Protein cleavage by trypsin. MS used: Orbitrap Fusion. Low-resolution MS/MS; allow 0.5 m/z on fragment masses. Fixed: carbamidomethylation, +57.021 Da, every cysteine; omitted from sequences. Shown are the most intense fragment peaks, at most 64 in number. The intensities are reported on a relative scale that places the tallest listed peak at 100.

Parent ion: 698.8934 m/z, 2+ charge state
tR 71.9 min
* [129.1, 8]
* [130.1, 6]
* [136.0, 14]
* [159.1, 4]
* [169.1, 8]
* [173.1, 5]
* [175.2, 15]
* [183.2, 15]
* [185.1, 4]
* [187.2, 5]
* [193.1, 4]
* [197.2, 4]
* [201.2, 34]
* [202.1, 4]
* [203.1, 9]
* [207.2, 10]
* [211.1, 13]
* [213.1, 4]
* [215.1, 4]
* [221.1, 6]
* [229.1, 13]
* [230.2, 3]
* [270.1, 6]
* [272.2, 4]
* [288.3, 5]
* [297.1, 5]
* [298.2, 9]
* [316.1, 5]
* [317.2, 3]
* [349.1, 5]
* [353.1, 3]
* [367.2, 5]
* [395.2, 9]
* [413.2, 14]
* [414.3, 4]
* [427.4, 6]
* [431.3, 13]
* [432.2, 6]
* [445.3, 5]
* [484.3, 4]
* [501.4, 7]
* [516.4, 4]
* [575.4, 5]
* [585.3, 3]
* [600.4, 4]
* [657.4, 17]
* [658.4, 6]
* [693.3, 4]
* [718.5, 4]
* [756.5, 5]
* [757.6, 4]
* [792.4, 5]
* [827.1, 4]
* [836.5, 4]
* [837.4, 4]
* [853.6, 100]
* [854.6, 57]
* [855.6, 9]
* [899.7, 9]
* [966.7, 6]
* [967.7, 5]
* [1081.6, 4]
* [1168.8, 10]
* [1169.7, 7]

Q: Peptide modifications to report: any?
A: No modification to report.

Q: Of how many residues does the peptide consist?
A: A total of 14 residues.

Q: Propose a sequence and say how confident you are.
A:
* EVSDIPVGVGLGVR 99%

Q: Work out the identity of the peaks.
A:
175.2 → y1
201.2 → a2
211.1 → b2-H2O
229.1 → b2
288.3 → a3
298.2 → b3-H2O
316.1 → b3
413.2 → b4-H2O
414.3 → b4-H2O iso1
431.3 → b4
484.3 → y5-NH3
501.4 → y5
516.4 → a5
600.4 → y6
657.4 → y7
658.4 → y7 iso1
756.5 → y8
836.5 → y9-NH3
853.6 → y9
854.6 → y9 iso1
966.7 → y10
1168.8 → y12
1169.7 → y12 iso1

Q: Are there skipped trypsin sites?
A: None present.